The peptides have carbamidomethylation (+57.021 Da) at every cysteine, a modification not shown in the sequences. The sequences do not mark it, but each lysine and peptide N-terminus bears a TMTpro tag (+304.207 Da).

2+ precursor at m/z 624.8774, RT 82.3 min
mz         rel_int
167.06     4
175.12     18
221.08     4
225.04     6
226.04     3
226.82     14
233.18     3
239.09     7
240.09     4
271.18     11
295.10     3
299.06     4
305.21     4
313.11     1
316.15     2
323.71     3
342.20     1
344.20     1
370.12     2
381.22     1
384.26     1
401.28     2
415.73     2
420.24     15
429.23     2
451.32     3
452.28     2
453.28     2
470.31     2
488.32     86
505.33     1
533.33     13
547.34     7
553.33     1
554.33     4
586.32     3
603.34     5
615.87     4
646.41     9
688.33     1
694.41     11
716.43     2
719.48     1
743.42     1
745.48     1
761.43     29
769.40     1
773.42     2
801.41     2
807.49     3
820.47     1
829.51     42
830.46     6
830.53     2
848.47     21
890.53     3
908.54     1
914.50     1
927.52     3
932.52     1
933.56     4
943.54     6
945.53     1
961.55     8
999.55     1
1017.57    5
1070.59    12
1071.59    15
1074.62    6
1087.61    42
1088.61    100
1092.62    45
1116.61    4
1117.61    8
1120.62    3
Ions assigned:
  175.12 y1
  271.18 y2-17
  305.21 tag ion
  316.15 internal IDS
  342.20 internal LID
  384.26 y3-17
  401.28 y3
  420.24 b1
  429.23 internal LIDS
  470.31 y4-18
  488.32 y4
  505.33 a2
  533.33 b2
  586.32 y5-17
  603.34 y5
  615.87 precursor-18^2
  646.41 b3
  716.43 y6
  743.42 b4-18
  761.43 b4
  820.47 a5
  829.51 y7
  830.46 b5-18
  848.47 b5
  933.56 a6
  943.54 b6-18
  961.55 b6
Candidate peptides:
1. DLIDSIIR (prob. 99%)
Chemical formula: C49[13C]7H98N12[15N]2O17
Mass error: -0.6 ppm
Matched intensity: 46%
Cleavages seen: 7 of 7
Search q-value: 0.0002

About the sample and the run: Digestion of the proteins employed trypsin. Measured on Orbitrap Fusion Lumos.